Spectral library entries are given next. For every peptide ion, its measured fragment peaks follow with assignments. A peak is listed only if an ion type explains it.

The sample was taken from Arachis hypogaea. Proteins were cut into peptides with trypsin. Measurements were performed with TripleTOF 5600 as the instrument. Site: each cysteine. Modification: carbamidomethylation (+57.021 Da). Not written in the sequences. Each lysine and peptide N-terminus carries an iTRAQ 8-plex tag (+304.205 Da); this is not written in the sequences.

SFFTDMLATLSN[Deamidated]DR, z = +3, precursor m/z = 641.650
290.143 100 y2
364.245 6 a1
388.148 13 y3-NH3
392.251 18 b1
405.167 13 y3
475.180 8 y4-NH3
521.302 21 b2-H2O
539.315 48 b2
605.283 10 y5
658.393 6 a3
686.391 12 b3
706.337 21 y6
759.360 6 y7-H2O
769.427 8 b4-H2O
777.386 20 y7
787.414 8 b4
902.468 46 b5
1033.505 23 b6
1146.583 10 b7
Certainty: firm, 98%

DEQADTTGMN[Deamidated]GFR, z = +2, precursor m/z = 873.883
175.116 16 y1
362.176 5 y3-NH3
379.208 45 y3
420.245 40 b1
494.238 4 y4
521.280 7 a2
549.276 8 b2
665.279 4 y6-NH3
748.378 6 b4
863.406 6 b5
884.399 6 y8
964.452 9 b6
999.429 5 y9
1070.470 10 y10
1104.522 3 b8-H2O
1368.604 19 b10
1746.798 100 prec
Certainty: firm, 99%

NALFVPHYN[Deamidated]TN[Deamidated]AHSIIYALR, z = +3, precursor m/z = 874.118
110.068 43 imm(H)
136.075 55 imm(Y)
175.118 42 y1
305.216 25 tag ion
419.253 56 b1
490.297 75 b2
522.310 32 y4
575.380 16 a3
603.377 100 b3
635.389 23 y5
681.367 12 b9 2+
748.477 12 y6
750.438 80 b4
821.522 10 a5
835.506 31 y7
849.519 58 b5
886.447 19 y15 2+
972.578 21 y8
1043.598 57 y9
1083.638 15 b7
1140.635 10 y10-H2O
1259.684 27 y11
1374.707 26 y12
Certainty: firm, 99%

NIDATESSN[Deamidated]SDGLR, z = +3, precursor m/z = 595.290
175.119 41 y1
345.230 19 y3
460.246 22 y4
532.342 27 b2
547.291 100 y5
630.345 14 b3-NH3
647.365 53 b3
662.305 41 y6
718.399 44 b4
731.338 11 y7-H2O
749.339 58 y7
801.440 42 b5-H2O
819.466 17 b5
836.367 16 y8
948.507 17 b6
965.435 22 y9
Certainty: firm, 99%